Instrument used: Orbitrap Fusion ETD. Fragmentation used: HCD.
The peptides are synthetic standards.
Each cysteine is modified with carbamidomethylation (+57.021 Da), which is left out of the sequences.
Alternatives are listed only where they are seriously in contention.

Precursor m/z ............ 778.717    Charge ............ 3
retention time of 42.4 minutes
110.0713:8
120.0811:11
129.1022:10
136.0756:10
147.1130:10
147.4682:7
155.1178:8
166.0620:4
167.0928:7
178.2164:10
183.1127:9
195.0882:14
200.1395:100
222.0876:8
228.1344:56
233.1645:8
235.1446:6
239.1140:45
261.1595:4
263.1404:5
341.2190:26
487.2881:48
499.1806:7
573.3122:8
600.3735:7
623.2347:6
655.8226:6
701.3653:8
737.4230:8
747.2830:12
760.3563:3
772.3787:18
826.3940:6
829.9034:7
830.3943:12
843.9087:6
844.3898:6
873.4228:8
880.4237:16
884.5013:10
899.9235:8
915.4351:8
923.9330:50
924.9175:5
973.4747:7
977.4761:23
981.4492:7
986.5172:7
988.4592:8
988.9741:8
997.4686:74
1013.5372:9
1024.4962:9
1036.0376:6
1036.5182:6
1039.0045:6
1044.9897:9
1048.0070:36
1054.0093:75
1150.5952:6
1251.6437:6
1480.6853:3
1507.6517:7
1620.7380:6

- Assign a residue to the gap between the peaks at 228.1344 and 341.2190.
  The distance between the peaks is 113.0846, which fits the residue mass of leucine or isoleucine (L/I), 113.0841.

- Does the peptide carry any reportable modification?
  Negative.

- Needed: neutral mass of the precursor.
  By the relation M = (m/z − 1.00728) × 3, M is 2333.129 Da.

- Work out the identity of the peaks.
  y1 147.11; y5 487.29; y6 600.37; y7 737.42; y8 884.50; y9 1013.54; y10 1150.60; y11 1251.64; y13^2+ 772.38; y14^2+ 829.90; y15^2+ 880.42; y16^2+ 923.93; y17^2+ 997.47; y18^2+ 1054.01; b2 228.13; b3 341.22; b18^2+ 1044.99; y1-H2O 129.10; y5-H2O^2+ 235.14; y17-H2O^2+ 988.46; b15-H2O^2+ 915.44; a2 200.14; int LF-CO 233.16; int TH 239.11; int LF 261.16; Imm-H 110.07; Imm-F 120.08; Imm-Y 136.08; y14^2+ 13C 830.39; y17-H2O^2+ 13C 988.97

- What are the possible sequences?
  - NILFSTDYETHEFHLPSGVK - very strong, 99%

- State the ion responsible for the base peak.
  The peak at m/z 200.1395 comes from a2, that is, the first 2 residues (NI), charge 1+, minus CO.

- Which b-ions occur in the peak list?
  b2, b3 and b18.